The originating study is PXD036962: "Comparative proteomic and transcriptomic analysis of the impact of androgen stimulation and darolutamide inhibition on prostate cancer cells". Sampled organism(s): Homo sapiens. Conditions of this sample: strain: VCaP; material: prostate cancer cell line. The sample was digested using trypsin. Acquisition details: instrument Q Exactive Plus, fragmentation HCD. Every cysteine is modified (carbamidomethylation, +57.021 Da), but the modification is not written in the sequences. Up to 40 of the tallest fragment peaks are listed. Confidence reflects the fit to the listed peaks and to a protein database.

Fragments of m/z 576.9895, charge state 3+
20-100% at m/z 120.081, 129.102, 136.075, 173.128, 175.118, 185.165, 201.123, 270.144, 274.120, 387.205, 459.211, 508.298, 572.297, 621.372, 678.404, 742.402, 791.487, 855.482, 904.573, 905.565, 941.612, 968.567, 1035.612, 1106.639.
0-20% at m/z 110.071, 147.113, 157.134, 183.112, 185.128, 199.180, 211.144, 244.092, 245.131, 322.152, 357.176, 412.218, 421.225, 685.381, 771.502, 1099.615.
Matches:
1) LSSSLAAMLIGILHM(ox)R - secure
PTMs: oxidation on M15
Elemental formula: C75H133N21O21S2
Monoisotopic mass: 1727.9426 Da
Precursor mass error: +2.3 ppm
Matched intensity: 71%
From protein: Testis-expressed protein 10 (TEX10, Q9NXF1)
Protein positions: 645-660
Order taken from the database: L1-S2, S3-A7
Matched peaks:
175.118: y1
322.152: y2
459.211: y3
572.297: y4
685.381: y5
742.402: y6
855.482: y7
968.567: y8
1099.615: y9
201.123: b2
508.298: y4-CH4SO
678.404: y6-CH4SO
791.487: y7-CH4SO
904.573: y8-CH4SO
1035.612: y9-CH4SO
183.112: b2-H2O
270.144: b3-H2O
357.176: b4-H2O
173.128: a2
157.134: internal LA-CO
185.128: internal LA
245.131: internal ML
274.120: internal AAM
387.205: internal LAAM
110.071: imm. H